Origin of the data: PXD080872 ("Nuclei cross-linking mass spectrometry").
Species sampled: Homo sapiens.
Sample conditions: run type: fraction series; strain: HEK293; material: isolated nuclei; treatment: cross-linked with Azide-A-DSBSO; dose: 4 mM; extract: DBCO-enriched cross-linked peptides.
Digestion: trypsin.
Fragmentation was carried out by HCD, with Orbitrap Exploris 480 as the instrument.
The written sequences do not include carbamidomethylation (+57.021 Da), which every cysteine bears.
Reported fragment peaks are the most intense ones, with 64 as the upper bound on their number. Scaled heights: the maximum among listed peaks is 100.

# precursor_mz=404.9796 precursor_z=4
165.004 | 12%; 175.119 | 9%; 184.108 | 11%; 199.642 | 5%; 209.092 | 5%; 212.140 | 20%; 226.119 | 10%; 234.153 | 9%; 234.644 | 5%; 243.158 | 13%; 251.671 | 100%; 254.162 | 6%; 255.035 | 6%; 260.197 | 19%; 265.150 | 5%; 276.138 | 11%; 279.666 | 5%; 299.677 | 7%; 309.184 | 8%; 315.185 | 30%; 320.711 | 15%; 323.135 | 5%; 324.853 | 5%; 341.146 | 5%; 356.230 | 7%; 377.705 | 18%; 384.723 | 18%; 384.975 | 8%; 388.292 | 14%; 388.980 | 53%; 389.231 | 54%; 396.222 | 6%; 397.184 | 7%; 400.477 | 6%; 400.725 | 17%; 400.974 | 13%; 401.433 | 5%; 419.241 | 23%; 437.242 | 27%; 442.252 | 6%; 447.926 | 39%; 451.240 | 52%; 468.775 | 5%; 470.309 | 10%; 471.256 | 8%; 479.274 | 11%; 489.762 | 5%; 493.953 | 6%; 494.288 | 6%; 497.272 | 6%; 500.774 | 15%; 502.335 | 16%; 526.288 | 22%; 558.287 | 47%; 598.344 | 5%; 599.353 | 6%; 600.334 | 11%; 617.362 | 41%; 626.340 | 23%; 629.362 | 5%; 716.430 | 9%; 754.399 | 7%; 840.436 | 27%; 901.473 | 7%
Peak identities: y2+ at 260.197, y3+ at 388.292, y4+ at 502.335, y4++ at 251.671, y5+ at 617.362, y5++ at 309.184, y6+ at 716.430, y12+++ at 447.926, b2+ at 276.138, b4++ at 265.150, b5+ at 626.340, b7+ at 754.399, b7++ at 377.705, b8+ at 901.473, b8++ at 451.240, b9++ at 500.774, b10++ at 558.287, y4-NH3++ at 243.158, y5-H2O+ at 599.353, y5-NH3+ at 600.334, b2-CH4SO+ at 212.140, precursor-CH4SO++++ at 388.980, precursor-H2O++++ at 400.477, precursor-NH3++++ at 400.725, int(PAG) at 226.119, int(PR) at 254.162, int(NKL) at 356.230, int(DNKL) at 471.256, int(PRPAG) at 479.274, precursor-CH4SO++++ 13C at 389.231, precursor-NH3++++ 13C at 400.974
Sequence: M[Oxidation]KPRPAGFVDNKLK, 99%
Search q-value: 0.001
Observed mass: 1615.889 Da
Order taken from the database: M1-K2, P3-R4, A6-G7, L13-K14